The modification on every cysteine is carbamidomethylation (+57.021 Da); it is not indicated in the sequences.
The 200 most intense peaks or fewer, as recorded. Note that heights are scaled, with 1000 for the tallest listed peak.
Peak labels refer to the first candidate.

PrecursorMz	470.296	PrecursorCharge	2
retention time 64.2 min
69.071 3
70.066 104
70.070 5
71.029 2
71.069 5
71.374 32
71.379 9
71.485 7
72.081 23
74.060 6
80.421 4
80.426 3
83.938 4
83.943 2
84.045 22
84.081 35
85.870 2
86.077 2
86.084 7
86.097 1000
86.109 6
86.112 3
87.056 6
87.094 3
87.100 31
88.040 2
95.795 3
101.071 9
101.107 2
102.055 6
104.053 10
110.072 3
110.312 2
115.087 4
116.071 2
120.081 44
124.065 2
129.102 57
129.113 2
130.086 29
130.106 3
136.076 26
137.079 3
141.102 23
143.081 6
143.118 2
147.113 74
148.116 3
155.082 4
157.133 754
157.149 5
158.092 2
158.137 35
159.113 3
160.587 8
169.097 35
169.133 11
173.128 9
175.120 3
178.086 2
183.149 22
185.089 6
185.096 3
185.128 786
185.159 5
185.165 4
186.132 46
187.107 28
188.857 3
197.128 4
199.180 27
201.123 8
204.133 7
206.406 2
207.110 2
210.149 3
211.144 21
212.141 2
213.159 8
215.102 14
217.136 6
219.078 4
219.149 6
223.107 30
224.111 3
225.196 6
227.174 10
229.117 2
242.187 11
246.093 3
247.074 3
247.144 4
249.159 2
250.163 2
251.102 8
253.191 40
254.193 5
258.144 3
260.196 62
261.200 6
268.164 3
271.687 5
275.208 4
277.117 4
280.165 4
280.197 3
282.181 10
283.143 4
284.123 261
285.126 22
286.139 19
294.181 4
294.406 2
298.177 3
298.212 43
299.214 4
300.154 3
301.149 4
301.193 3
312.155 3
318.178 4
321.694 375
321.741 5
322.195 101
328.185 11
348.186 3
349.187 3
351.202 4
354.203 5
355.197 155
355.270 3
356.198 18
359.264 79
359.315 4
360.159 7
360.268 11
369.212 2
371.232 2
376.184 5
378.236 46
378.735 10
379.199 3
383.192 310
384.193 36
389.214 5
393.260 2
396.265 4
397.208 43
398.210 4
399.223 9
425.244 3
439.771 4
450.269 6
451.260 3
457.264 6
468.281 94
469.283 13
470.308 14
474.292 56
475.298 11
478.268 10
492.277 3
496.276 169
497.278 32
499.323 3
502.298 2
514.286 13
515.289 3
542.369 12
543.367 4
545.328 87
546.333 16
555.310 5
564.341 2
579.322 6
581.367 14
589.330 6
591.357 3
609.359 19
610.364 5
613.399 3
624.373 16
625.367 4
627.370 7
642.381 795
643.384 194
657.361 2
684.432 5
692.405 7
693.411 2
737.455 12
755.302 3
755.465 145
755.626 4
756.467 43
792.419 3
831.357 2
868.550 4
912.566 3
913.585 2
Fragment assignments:
70.066  Imm-P
71.069  Imm-P M+1
72.081  Imm-V
84.081  Imm-K-17
86.097  Imm-L/I
88.040  Imm-D
101.107  Imm-K
129.102  y1-18
130.086  y1-17
130.106  y1-18 M+1
141.102  internal-PA-28
147.113  y1
148.116  y1 M+1
157.133  a2
158.137  a2 M+1
169.097  internal-PA
183.149  internal-LP-28
185.128  b2
185.165  internal-VL-28
186.132  b2 M+1
187.107  internal-DV-28
199.180  internal-LL-28
211.144  internal-LP
213.159  internal-VL
215.102  internal-DV
227.174  internal-LL
242.187  y2-18
260.196  y2
261.200  y2 M+1
282.181  internal-LPA
284.123  internal-PAD
285.126  internal-PAD M+1
286.139  internal-ADV
298.212  b3
299.214  b3 M+1
321.694  y6^2+
322.195  y6^2+ M+1
328.185  internal-DVL
359.264  y3
360.268  y3 M+1
378.236  y7^2+
378.735  y7^2+ M+1
383.192  internal-PADV
384.193  internal-PADV M+1
397.208  internal-LPAD
398.210  internal-LPAD M+1
399.223  internal-ADVL
457.264  y4-17
474.292  y4
475.298  y4 M+1
496.276  internal-PADVL
497.278  internal-PADVL M+1
545.328  y5
546.333  y5 M+1
624.373  y6-18
642.381  y6
643.384  y6 M+1
737.455  y7-18
755.465  y7
756.467  y7 M+1
868.550  y8
Peptide call: ALLPADVLK (99%)
Mods: none
Formula: C44H78N10O12
Calculated monoisotopic mass: 938.5801 Da
Cleavages seen: 8 of 8
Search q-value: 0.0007
Protein: Uncharacterized protein (PBR_0808, D8E0I3)
Protein positions: 184-192
Taxon: Segatella baroniae
Precursor neutral mass: 938.577 Da

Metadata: The sample material stems from Segatella baroniae B14. The sample: strain: B14; material: cells; medium: M2-B. Proteolysis: trypsin. The spectra come from Q Exactive HF, and fragmentation was by HCD.